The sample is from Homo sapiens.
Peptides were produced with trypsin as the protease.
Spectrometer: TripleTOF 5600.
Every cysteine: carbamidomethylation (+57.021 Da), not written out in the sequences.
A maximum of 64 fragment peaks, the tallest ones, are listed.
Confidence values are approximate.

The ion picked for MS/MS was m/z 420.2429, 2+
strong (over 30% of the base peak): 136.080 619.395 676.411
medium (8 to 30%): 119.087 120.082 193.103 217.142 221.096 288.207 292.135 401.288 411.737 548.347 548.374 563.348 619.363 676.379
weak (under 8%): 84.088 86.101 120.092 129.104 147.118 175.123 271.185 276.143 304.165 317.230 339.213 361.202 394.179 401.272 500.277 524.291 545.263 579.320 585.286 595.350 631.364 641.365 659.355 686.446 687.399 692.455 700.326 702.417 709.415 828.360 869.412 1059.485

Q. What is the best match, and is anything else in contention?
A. YGAFLLR 0.90

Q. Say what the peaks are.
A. 120.082: immonium F; 221.096: b2; 288.207: y2; 401.288: y3; 411.737: p-NH3++; 548.347: y4; 619.395: y5; 676.411: y6

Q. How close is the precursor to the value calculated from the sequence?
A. Calculated m/z: 420.2423; error: +1.3 ppm.

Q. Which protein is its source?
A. Protein RRP5 homolog (PDCD11, Q14690), residues 1731 to 1737.

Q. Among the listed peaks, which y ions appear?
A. y2, y3, y4, y5 and y6.

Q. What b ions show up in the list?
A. b2.